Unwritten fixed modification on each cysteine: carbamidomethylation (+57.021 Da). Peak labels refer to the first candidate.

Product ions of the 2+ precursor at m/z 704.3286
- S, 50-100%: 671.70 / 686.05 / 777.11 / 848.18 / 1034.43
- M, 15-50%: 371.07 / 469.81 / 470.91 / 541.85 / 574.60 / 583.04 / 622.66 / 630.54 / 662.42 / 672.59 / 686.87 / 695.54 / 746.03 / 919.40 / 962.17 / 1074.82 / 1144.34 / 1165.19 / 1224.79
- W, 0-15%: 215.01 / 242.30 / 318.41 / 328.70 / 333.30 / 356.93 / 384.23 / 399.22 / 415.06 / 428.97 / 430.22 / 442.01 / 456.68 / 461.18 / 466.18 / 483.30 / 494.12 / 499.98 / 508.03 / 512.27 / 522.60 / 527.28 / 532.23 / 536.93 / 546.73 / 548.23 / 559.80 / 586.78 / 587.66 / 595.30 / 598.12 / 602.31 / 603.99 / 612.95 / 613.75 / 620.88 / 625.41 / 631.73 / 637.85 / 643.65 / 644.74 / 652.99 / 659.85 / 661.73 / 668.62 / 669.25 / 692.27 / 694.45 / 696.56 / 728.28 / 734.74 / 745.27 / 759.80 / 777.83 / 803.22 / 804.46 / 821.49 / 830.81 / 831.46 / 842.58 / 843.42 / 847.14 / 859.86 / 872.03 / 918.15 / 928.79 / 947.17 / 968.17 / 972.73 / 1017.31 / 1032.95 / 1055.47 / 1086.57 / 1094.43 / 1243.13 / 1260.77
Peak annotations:
- 461.18: y5
- 548.23: y6 +S
- 777.11: y8 +N[+0.9840]N
- 848.18: y9 +A
- 919.40: y10 +A
- 1034.43: y11 +D
- 1165.19: y12 +M
- 583.04: y12²⁺
- 559.80: b5
- 746.03: b7 +AN[+0.9840]
- 947.17: b9 +NS
- 1017.31: y11-NH3
- 470.91: b4-H2O
- 541.85: b5-H2O
- 612.95: b6-H2O
- 1144.34: b12-H2O
- 215.01: a2
- 695.54: parent-H2O²⁺
Proposed peptide: EIMDAAN[+0.9840]NSGASVK, 0.90; EIMDAANN[+0.9840]SGASVK, 0.05
These differ only in where the modification sits.
Modified residues: deamidation on N7 | Mass error: +5.6 ppm | Intensity explained: 37% | Bonds covered: 8 of 13 | Source protein: Small ribosomal subunit protein uS7 (rpsG, A0A2T5IPA7) | Residues: 123-136 | Observed mass: 1406.643 Da | Residues whose order the peaks leave open: E1-I2, G10-K14

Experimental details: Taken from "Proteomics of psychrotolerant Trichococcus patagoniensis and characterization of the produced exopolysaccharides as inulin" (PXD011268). Sample species: Trichococcus patagoniensis. The sample: strain: DSM 18806T; material: cells; treatment: growth at 0 °C; extract: French press lysate, in-gel tryptic digest; fraction: gel slice d. Proteolytic enzyme: trypsin. Spectra from LTQ Orbitrap, fragmentation method CID. Fragments were measured at unit resolution, so match them within 0.5 m/z.